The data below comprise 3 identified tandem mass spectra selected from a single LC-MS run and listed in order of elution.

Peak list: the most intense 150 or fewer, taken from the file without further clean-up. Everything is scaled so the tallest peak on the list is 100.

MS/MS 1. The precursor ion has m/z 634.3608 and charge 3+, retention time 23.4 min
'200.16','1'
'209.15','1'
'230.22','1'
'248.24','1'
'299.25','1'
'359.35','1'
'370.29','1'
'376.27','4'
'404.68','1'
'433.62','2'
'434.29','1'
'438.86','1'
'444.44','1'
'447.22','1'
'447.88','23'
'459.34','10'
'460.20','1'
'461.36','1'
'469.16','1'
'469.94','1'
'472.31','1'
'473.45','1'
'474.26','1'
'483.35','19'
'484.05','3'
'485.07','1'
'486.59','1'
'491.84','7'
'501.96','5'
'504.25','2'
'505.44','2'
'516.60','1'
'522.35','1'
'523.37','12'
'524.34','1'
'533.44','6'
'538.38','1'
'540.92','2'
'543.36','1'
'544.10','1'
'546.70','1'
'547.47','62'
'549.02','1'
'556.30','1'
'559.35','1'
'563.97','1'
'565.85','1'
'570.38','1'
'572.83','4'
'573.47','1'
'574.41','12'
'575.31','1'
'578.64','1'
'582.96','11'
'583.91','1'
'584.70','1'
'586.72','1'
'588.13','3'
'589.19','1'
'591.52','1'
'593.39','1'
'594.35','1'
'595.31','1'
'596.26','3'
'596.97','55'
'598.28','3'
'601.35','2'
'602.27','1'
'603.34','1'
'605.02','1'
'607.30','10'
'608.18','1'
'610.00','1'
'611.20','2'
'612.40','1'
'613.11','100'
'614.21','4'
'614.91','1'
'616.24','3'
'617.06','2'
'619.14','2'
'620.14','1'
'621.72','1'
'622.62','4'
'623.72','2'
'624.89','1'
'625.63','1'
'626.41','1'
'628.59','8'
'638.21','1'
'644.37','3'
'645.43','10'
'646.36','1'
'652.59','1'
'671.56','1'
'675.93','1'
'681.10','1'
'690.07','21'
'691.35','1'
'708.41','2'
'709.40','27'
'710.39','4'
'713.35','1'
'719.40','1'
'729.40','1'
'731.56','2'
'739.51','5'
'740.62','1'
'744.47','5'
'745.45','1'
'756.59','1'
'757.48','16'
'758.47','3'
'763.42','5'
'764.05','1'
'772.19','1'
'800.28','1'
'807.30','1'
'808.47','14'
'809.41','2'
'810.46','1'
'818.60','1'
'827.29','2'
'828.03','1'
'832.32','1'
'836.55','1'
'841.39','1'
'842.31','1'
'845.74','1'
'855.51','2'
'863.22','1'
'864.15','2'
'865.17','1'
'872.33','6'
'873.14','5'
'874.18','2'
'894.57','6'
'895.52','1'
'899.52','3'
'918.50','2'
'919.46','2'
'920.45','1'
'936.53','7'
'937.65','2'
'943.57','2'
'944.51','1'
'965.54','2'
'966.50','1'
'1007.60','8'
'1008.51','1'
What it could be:
- (+229.16)-Q(+0.98)IATLHAQVADM(+15.99)K(+229.16) [firm, 98%]
Fragment ions:
m/z 376.27: y1
m/z 447.88: b6++
m/z 483.35: b7++
m/z 523.37: y2
m/z 524.34: y2 isotope
m/z 547.47: b8++
m/z 572.83: y8++
m/z 596.97: b9++
m/z 628.59: precursor-H2O+++
m/z 644.37: b4
m/z 690.07: b11++
m/z 709.40: y4
m/z 710.39: y4 isotope
m/z 739.51: b5-H2O
m/z 740.62: b5-H2O isotope
m/z 757.48: b5
m/z 758.47: b5 isotope
m/z 808.47: y5
m/z 809.41: y5 isotope
m/z 894.57: b6
m/z 895.52: b6 isotope
m/z 919.46: y6-NH3
m/z 920.45: y6-NH3 isotope
m/z 936.53: y6
m/z 937.65: y6 isotope
m/z 965.54: b7
m/z 966.50: b7 isotope
m/z 1007.60: y7
m/z 1008.51: y7 isotope

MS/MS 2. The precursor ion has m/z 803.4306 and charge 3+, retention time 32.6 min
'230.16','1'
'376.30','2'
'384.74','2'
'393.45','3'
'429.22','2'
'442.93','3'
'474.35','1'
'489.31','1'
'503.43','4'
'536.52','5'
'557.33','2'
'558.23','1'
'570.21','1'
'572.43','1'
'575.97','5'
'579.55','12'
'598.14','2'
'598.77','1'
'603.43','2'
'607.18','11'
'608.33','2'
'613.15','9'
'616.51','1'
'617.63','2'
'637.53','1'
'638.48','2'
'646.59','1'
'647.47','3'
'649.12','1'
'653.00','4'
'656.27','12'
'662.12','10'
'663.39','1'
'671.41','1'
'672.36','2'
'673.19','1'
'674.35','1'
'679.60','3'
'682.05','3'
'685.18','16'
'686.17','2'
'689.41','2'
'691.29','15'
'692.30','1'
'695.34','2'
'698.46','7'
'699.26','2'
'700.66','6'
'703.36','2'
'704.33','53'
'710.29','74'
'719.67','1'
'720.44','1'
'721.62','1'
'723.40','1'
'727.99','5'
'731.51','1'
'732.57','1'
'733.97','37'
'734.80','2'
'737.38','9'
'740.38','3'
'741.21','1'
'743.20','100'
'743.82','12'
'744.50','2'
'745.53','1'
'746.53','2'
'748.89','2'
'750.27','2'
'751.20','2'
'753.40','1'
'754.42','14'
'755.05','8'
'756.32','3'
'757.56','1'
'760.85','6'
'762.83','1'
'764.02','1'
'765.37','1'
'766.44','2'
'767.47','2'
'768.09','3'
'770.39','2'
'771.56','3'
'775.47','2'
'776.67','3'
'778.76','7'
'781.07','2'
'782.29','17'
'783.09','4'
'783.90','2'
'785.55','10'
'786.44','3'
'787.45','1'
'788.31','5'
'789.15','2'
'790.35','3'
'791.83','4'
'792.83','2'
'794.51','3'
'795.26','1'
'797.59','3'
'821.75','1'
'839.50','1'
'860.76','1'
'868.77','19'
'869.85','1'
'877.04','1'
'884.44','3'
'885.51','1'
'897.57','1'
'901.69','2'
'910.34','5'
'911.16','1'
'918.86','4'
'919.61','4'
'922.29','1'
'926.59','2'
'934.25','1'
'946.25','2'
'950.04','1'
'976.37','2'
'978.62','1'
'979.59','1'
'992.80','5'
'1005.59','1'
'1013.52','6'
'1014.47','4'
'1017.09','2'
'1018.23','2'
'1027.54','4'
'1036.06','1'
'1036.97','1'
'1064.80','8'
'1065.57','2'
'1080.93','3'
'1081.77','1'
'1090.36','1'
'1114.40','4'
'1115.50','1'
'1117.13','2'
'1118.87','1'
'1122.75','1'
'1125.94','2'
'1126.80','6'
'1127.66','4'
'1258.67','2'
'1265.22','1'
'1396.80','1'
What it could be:
- (+229.16)-AQQNNVEHK(+229.16)VETFSGVY [good, 90%]
Fragment ions:
m/z 575.97: b8++
m/z 579.55: b11+++
m/z 607.18: b12-H2O+++
m/z 613.15: b12+++
m/z 656.27: b13-H2O+++ or y6-NH3
m/z 662.12: b13+++
m/z 685.18: b14-H2O+++
m/z 691.29: b14+++
m/z 698.46: y10++
m/z 710.29: b15+++
m/z 743.20: b16+++
m/z 785.55: b5
m/z 786.44: b5 isotope
m/z 868.77: b11++
m/z 884.44: b6
m/z 885.51: b6 isotope
m/z 992.80: b13++
m/z 1013.52: b7
m/z 1014.47: b7 isotope
m/z 1064.80: b15++

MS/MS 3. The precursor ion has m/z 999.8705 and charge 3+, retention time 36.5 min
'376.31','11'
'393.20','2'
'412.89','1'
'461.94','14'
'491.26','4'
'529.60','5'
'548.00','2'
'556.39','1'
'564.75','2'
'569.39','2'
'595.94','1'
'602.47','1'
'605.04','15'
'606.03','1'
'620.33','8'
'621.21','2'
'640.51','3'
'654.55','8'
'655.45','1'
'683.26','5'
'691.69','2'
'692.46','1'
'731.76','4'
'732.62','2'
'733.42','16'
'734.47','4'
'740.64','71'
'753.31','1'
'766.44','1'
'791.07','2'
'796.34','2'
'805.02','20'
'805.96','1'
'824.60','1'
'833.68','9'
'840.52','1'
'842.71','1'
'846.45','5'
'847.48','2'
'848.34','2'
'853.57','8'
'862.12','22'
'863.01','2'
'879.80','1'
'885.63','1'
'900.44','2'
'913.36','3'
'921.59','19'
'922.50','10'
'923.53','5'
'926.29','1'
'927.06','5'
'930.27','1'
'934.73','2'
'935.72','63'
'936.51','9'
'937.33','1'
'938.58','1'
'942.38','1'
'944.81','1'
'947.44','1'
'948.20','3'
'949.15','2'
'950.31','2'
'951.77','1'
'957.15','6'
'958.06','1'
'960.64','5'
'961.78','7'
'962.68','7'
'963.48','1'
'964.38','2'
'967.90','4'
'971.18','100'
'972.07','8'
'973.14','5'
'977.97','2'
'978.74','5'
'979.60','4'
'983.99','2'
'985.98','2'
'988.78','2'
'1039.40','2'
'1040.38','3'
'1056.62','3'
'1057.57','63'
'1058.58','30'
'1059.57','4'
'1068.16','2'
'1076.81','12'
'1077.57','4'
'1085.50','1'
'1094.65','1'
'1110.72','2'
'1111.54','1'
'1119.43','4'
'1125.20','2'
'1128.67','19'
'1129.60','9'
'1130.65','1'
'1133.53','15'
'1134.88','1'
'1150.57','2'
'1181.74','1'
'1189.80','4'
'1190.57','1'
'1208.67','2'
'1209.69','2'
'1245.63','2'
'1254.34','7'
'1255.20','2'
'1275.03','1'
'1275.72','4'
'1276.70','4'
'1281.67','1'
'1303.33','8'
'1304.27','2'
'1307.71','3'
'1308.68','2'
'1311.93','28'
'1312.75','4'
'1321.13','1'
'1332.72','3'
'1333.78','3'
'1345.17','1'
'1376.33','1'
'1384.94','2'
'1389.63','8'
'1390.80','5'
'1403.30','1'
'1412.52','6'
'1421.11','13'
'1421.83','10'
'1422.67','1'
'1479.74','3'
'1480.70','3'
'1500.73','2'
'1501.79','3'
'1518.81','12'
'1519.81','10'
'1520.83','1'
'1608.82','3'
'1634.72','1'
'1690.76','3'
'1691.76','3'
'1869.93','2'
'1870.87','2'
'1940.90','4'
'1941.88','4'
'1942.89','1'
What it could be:
- (+229.16)-YGK(+229.16)DATNVGDEGGFAPNILEN(+0.98)K(+229.16) [firm, 99%]
Fragment ions:
m/z 376.31: y1
m/z 393.20: b1
m/z 461.94: b4++
m/z 491.26: y2
m/z 605.04: b7++
m/z 620.33: y3
m/z 621.21: y3 isotope
m/z 654.55: b8++
m/z 733.42: y4
m/z 734.47: y4 isotope
m/z 740.64: b10++
m/z 805.02: b11++
m/z 833.68: b12++
m/z 862.12: b13++
m/z 935.72: b14++
m/z 960.64: y6
m/z 971.18: b15++
m/z 1057.57: y7
m/z 1058.58: y7 isotope
m/z 1076.81: b17++
m/z 1128.67: y8
m/z 1129.60: y8 isotope
m/z 1133.53: b18++
m/z 1189.80: b19++
m/z 1208.67: b7
m/z 1209.69: b7 isotope
m/z 1254.34: b20++
m/z 1275.72: y9
m/z 1276.70: y9 isotope
m/z 1307.71: b8
m/z 1308.68: b8 isotope
m/z 1311.93: b21++
m/z 1332.72: y10
m/z 1333.78: y10 isotope
m/z 1389.63: y11
m/z 1390.80: y11 isotope
m/z 1479.74: b10
m/z 1480.70: b10 isotope
m/z 1501.79: y12-NH3
m/z 1518.81: y12
m/z 1519.81: y12 isotope
m/z 1608.82: b11
m/z 1690.76: y14
m/z 1691.76: y14 isotope
m/z 1869.93: b14
m/z 1870.87: b14 isotope
m/z 1940.90: b15
m/z 1941.88: b15 isotope

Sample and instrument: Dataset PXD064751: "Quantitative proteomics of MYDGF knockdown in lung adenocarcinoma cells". Organism: Homo sapiens. The study examines which biological processes MYDGF regulates in lung cells, following its identification as a candidate regulator in EGFR wild-type lung adenocarcinoma. Cells from a normal lung fibroblast line, an EGFR wild-type and an EGFR-mutant adenocarcinoma line were treated with control or MYDGF siRNA and compared by TMT 6-plex proteomics. All six runs are strong cation exchange fractions of one pooled TMT mix. Digestion protease: trypsin. Acquisition: CID on Orbitrap Fusion Lumos. Fragments were measured at unit resolution, so match them within 0.5 m/z.